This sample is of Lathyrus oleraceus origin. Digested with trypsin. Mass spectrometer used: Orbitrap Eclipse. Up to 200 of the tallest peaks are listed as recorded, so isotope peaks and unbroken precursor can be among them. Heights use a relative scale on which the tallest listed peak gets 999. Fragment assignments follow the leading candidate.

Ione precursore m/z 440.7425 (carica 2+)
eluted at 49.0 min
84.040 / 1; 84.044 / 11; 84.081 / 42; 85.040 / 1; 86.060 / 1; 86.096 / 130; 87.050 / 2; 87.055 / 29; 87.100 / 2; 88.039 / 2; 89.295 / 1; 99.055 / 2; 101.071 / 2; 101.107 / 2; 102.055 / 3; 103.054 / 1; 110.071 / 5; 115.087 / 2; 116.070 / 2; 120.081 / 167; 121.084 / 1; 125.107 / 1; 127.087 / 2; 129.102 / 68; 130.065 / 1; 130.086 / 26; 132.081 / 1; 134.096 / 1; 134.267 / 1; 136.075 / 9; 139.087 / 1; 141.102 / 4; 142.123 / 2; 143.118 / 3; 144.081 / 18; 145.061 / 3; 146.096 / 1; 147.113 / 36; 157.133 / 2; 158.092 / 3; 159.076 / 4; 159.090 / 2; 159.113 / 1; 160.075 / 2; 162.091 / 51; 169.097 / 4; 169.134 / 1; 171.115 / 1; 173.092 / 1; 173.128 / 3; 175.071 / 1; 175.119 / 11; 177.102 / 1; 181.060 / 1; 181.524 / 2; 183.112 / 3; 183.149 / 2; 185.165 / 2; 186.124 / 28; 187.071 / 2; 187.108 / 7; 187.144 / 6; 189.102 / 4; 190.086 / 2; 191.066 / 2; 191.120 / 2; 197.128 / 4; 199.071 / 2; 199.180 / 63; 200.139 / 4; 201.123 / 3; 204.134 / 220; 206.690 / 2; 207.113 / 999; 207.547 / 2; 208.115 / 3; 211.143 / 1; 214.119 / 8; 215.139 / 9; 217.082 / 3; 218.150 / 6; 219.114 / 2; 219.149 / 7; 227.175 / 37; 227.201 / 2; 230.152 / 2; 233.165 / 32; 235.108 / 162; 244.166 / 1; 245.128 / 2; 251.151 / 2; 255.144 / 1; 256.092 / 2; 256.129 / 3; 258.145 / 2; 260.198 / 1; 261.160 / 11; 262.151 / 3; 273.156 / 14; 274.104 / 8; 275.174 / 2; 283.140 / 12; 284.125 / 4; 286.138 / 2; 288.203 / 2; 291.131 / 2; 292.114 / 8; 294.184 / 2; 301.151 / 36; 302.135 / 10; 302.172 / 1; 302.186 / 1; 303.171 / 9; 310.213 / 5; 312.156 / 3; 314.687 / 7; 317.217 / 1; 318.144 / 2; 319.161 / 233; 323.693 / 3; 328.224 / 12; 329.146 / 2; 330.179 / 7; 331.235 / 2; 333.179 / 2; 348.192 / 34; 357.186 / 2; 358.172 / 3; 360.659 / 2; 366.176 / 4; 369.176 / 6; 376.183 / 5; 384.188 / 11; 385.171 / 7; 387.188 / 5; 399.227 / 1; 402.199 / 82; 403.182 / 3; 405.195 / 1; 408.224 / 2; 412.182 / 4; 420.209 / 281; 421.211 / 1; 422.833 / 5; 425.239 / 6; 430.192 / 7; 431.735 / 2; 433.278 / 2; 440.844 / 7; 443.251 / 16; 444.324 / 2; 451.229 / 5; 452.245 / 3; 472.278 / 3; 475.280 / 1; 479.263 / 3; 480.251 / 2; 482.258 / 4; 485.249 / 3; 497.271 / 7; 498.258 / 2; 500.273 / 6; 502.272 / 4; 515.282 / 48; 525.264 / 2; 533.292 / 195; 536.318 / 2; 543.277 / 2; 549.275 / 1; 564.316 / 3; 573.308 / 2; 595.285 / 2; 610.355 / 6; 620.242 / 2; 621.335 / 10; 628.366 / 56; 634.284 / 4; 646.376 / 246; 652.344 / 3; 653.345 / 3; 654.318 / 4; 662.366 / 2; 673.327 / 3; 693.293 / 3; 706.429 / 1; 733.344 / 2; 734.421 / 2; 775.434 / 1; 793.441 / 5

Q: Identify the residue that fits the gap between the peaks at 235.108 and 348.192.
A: The distance between the peaks is 113.084, which fits the residue mass of leucine or isoleucine (L/I), 113.084.

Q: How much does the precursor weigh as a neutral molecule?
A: The calculation (m/z − 1.00728) × 2 returns 879.470 Da.

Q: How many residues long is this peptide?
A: The peptide has 8 residues.

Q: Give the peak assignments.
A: 147.113: y1 +K | 204.134: y2 +G | 319.161: y3 +N(deam) | 420.209: y4 +T | 533.292: y5 +L | 646.376: y6 +L | 323.693: y6++ | 793.441: y7 +F | 235.108: b2 +SF | 348.192: b3 +L | 129.102: y1-H2O | 130.086: y1-NH3 | 186.124: y2-H2O | 187.108: y2-NH3 | 301.151: y3-H2O | 302.135: y3-NH3 | 402.199: y4-H2O | 403.182: y4-NH3 | 515.282: y5-H2O | 258.145: y5-H2O++ | 628.366: y6-H2O | 314.687: y6-H2O++ | 775.434: y7-H2O | 330.179: b3-H2O | 207.113: a2 | 431.735: prec-H2O++ | 187.144: internal LT-CO | 197.128: internal LT-H2O | 199.071: internal TN(deam)-H2O | 199.180: internal LL-CO | 215.139: internal LT | 217.082: internal TN(deam) | 227.175: internal LL | 233.165: internal FL-CO | 256.092: internal TN(deam)G-H2O | 261.160: internal FL | 274.104: internal TN(deam)G | 310.213: internal LLT-H2O | 328.224: internal LLT | 387.188: internal LTN(deam)G | 443.251: internal LLTN(deam) | 84.081: imm(K-NH3) | 86.096: imm(L/I) | 101.107: imm(K) | 120.081: imm(F) | 87.100: imm(L/I) isotope | 121.084: imm(F) isotope | 208.115: a2 isotope | 421.211: y4 isotope

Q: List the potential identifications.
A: SFLLTN(deam)GK
Estimated probability: 0.99
Lower-ranked matches: none found

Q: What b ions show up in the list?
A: b2 and b3.

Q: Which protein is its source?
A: Phytoene dehydrogenase (KIW84_052927, A0A9D4WQ12, Pisum sativum), residues 361 to 368; number of other genes with the same peptide: 1.

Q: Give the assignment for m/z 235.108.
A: At m/z 235.108: b2, corresponding to the first 2 residues (SF), charge 1+.

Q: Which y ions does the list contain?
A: y1, y2, y3, y4, y5, y6 and y7.